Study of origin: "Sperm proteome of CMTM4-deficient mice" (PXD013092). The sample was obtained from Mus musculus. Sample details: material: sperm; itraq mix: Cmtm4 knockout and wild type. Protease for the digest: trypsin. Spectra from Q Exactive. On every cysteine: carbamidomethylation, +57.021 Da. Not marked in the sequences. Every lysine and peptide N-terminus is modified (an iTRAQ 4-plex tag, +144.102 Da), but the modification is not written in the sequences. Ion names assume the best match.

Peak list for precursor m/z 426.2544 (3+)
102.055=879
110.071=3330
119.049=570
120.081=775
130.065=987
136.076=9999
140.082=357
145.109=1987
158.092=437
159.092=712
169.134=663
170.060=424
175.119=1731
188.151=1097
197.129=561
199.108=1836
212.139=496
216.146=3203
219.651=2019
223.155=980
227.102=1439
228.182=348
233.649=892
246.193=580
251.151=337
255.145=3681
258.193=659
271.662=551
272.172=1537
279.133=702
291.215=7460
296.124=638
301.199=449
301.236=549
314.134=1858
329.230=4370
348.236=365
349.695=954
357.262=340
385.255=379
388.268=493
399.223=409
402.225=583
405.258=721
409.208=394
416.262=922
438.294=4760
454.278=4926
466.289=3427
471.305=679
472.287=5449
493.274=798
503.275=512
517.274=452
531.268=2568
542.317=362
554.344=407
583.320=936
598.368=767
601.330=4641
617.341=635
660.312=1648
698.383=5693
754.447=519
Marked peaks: 175.119 -> y1 | 272.172 -> y2 | 385.255 -> y3 | 472.287 -> y4 | 601.330 -> y5 | 698.383 -> y6 | 349.695 -> y6++ | 216.146 -> b1 | 329.230 -> b2 | 466.289 -> b3 | 233.649 -> b3++ | 158.092 -> y1-NH3 | 255.145 -> y2-NH3 | 454.278 -> y4-H2O | 583.320 -> y5-H2O | 188.151 -> a1 | 301.236 -> a2 | 438.294 -> a3 | 199.108 -> PE-CO internal | 223.155 -> LH-CO internal | 227.102 -> PE internal | 251.151 -> LH internal | 296.124 -> PES-H2O internal | 314.134 -> PES internal | 102.055 -> immonium E | 110.071 -> immonium H | 145.109 -> intact tag
Ranked matches:
1. ALHIPESLPR: very high
Modified residues: only the fixed ones; Calculated mass: 1275.7421 Da; Error: -0.6 ppm; Intensity explained: 60%; Bond coverage: 9 of 9; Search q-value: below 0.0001; Taxon: Mus musculus; Precursor neutral mass: 1275.741 Da